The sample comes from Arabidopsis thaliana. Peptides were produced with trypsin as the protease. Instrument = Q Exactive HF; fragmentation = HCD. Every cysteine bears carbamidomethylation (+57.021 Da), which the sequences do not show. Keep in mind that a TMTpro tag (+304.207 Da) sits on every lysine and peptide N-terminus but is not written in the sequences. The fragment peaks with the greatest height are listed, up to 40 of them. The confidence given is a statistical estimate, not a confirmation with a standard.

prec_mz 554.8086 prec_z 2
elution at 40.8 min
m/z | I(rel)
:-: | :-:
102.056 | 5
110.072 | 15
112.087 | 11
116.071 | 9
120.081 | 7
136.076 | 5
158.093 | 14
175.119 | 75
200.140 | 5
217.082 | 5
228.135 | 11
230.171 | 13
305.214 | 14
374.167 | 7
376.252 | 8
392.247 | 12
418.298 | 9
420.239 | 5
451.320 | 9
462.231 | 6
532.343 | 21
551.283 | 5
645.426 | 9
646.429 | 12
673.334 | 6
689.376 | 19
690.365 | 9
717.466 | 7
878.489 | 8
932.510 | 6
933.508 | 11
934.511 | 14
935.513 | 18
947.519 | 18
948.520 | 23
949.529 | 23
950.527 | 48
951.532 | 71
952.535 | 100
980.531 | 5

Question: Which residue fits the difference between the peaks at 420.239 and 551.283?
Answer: The distance between the peaks is 131.044, which fits the residue mass of methionine (M), 131.040.

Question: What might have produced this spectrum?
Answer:
- DMVGNLR (0.90)

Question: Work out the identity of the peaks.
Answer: imm(R-17) at 112.087, y1-17 at 158.093, y1 at 175.119, cleaved tag at 305.214, a1 at 392.247, b1 at 420.239, b2 at 551.283, y6 at 689.376, b6 at 934.511

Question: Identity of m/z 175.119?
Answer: That's y1 at m/z 175.119, in other words the last residue (R), charge 1+.

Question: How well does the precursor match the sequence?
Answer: Expected m/z 554.8088; deviation -0.4 ppm.